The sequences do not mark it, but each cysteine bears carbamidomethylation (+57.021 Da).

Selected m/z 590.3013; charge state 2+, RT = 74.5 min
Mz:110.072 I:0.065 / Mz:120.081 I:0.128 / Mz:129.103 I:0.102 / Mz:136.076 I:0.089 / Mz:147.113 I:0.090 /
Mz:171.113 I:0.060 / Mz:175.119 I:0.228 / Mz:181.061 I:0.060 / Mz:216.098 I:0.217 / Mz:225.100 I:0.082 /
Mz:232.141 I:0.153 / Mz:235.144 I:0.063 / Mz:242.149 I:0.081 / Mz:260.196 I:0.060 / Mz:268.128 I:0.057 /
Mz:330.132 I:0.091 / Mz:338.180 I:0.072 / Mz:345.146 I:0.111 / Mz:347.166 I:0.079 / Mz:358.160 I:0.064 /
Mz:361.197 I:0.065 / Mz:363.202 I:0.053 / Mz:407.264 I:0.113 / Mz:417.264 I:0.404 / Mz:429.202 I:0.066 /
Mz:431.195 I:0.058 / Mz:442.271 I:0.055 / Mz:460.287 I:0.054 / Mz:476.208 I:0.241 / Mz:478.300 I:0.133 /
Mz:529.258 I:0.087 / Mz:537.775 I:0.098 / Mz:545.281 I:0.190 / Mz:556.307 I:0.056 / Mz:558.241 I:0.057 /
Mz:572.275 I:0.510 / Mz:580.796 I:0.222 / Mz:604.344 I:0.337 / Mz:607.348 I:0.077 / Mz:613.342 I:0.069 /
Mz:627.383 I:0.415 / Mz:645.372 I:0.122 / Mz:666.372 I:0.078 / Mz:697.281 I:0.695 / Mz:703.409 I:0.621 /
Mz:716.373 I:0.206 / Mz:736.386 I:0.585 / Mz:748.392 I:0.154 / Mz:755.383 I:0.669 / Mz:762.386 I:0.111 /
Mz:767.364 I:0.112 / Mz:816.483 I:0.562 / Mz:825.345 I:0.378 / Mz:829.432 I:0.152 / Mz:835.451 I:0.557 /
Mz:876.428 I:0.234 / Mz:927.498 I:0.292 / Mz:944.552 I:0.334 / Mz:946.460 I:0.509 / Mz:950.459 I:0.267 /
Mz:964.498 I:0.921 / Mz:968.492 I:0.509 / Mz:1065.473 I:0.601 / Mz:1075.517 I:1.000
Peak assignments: 120.081: imm F | 129.103: y(1)-H2O | 147.113: y(1) | 216.098: b(2) | 260.196: y(2) | 330.132: internal EEA | 358.160: internal EVE | 407.264: y(3) | 478.300: y(4) | 537.775: y(9)-H2O^2 | 607.348: y(5) | 736.386: y(6) | 835.451: y(7) | 964.498: y(8) | 1075.517: y(9)-NH3
Assignment: SQEVEEAFLK (confidence 0.99)
Modified residues: none | Elemental formula: C52H82N12O19 | Calculated monoisotopic mass: 1178.5819 Da | Error: +5.2 ppm | Intensity explained: 28% | Bonds covered: 8 of 9 | Taxon: Toxoplasma gondii | Neutral mass: 1178.588 Da | Order taken from the database: S1-Q2

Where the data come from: Species listed for the study: Homo sapiens and Toxoplasma gondii RH. Sample conditions: strain: RH AP2XII-1 mAID / AP2XI-2 mAID; material: infected human foreskin fibroblast cells; genotype: AP2XII-1 and AP2XI-2 conditional double knockdown (auxin-inducible degron); treatment: indole-3-acetic acid (AP2 depletion); time: 48 h; medium: DMEM with 10% fetal bovine serum. Proteolysis: trypsin. MS/MS acquired on Q Exactive HF.